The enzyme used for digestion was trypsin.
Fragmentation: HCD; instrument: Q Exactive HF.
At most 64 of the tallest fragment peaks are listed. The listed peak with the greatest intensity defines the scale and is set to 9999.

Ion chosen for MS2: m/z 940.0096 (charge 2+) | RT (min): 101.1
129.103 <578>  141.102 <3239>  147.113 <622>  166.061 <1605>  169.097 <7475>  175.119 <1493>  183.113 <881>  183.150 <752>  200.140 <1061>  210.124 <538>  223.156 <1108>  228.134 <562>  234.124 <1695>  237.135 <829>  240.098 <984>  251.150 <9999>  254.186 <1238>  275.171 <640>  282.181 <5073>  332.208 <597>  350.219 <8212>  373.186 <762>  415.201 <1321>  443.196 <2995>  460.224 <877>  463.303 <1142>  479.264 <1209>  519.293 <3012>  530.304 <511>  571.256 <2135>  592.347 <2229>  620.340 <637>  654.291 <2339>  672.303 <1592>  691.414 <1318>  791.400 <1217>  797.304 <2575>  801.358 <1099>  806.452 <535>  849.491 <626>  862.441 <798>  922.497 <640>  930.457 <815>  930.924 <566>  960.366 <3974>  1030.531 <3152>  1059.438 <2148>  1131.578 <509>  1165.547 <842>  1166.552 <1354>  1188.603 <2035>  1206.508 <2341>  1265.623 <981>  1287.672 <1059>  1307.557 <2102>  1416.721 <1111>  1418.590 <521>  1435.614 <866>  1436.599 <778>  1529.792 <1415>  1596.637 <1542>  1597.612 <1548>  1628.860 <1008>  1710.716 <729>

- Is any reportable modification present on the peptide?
  Nope.

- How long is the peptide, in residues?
  A total of 18 residues.

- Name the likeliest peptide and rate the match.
  LHVIEVGTPAAGNTPFQK
Probability: 99%
Lower-ranked matches: -

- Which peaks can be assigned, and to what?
  129.103 (y1-H2O); 147.113 (y1); 223.156 (a2); 251.150 (b2); 275.171 (y2); 332.208 (b3-H2O); 350.219 (b3); 373.186 (internal PFQ); 463.303 (b4); 479.264 (internal HVIE); 519.293 (y4); 592.347 (b5); 620.340 (y5); 691.414 (b6); 791.400 (y7); 849.491 (b8); 862.441 (y8); 1030.531 (y10); 1131.578 (y11); 1188.603 (y12); 1287.672 (y13); 1416.721 (y14); 1529.792 (y15); 1628.860 (y16)

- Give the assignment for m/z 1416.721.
  The signal at m/z 1416.721 is annotated y14: the last 14 residues (EVGTPAAGNTPFQK), charge 1+.

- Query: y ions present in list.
  y1, y2, y4, y5, y7, y8, y10, y11, y12, y13, y14, y15 and y16.